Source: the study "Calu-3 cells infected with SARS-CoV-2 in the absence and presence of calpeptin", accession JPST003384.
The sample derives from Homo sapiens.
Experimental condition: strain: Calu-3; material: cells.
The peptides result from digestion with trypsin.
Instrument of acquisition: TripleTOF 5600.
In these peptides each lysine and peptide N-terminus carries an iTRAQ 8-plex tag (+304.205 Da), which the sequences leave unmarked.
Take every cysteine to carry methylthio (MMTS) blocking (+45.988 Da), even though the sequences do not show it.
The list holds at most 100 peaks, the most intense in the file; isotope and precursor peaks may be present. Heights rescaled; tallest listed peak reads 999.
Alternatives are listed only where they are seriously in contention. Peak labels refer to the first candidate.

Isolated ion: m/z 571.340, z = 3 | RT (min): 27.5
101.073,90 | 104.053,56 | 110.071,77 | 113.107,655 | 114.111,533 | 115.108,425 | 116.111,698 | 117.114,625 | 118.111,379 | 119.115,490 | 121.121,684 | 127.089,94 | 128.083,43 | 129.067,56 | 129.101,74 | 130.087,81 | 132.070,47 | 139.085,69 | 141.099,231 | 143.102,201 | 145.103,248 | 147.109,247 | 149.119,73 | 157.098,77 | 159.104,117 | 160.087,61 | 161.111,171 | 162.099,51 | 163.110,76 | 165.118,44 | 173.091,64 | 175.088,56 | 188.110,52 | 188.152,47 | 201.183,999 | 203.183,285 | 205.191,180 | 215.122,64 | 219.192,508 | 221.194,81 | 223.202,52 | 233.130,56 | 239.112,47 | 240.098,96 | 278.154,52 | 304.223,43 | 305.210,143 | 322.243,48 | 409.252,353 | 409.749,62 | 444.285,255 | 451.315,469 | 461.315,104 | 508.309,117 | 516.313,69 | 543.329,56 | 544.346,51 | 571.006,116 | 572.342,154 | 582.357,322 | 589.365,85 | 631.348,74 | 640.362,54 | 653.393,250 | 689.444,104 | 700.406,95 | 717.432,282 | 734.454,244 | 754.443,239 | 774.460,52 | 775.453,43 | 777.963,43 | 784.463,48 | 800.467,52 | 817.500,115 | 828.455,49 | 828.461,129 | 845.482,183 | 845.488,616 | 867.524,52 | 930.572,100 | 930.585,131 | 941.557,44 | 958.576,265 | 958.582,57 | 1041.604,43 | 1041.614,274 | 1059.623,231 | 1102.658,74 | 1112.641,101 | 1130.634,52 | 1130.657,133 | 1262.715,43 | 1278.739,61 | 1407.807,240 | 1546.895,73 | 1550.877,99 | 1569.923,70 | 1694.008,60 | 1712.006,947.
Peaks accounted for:
y(1) +K 451.315
y(2) +M 582.357
y(3) +A 653.393
y(4) +T 754.443
y(5) +L 867.524
b(1) +R 461.315
b(2) +Q 589.365
b(3) +Q 717.432
b(4) +Q 845.488
b(5) +L 958.576
b(6) +T 1059.623
b(7) +A 1130.657
b(8)++ +M 631.348
b(3)-NH3 700.406
b(4)-NH3 828.461
b(5)-NH3 941.557
b(6)-H2O 1041.614
b(7)-H2O 1112.641
a(3) 689.444
a(5) 930.572
a(7) 1102.658
p 1712.006
M immonium 104.053
cleaved tag 305.210
reporter 113.107
reporter 114.111
reporter 115.108
reporter 116.111
reporter 117.114
reporter 118.111
reporter 119.115
reporter 121.121
Suggested sequence: RQQQLTAMK - very high, 99%
Modifications: only the fixed ones; Monoisotopic mass: 1711.0024 Da; Matched intensity: 55%; Backbone bonds with an ion: 8 of 8; Observed mass: 1710.998 Da; Order not shown by the fragments: none